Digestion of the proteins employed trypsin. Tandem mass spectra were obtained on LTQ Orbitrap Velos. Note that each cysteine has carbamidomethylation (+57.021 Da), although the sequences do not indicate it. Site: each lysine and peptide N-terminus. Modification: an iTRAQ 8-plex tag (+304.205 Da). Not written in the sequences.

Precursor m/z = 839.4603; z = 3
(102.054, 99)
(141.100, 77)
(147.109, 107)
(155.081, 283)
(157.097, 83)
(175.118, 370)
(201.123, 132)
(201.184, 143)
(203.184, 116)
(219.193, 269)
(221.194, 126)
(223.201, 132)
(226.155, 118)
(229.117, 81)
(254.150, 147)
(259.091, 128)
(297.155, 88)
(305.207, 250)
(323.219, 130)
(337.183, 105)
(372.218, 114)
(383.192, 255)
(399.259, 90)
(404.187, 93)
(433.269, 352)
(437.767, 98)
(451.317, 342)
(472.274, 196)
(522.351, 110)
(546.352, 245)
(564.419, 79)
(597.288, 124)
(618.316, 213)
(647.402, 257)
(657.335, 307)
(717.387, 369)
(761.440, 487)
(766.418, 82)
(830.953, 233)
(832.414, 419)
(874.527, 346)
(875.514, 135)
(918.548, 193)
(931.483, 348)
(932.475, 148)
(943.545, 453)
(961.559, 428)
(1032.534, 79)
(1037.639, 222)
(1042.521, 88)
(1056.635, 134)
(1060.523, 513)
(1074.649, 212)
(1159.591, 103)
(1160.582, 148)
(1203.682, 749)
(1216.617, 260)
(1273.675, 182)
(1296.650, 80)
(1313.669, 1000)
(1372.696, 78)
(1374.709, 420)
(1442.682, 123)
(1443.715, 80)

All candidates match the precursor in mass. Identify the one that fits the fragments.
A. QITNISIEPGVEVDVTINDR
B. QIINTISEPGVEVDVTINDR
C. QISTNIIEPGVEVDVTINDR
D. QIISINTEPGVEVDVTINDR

A fits best. The number of matched b and y ions is 19 for A, 16 for B, 16 for C and 15 for D.

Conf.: 99%
Marked peaks: y1 175.118, y3 404.187, y5 618.316, y6 717.387, y7 832.414, y8 931.483, y9 1060.523, y10 1159.591, y11 1216.617, y12 1313.669, y12(2+) 657.335, b1 433.269, b2 546.352, b3 647.402, b4 761.440, b5 874.527, b6 961.559, b7 1074.649, b8 1203.682, y9-18 1042.521, y12-17 1296.650, b6-18 943.545, b7-18 1056.635, internal-PG 155.081, internal-GV 157.097, internal-IS 201.123, internal-VE 229.117, internal-PGV 254.150, internal-EPGV 383.192, internal-PGVEVD 597.288, imm E 102.054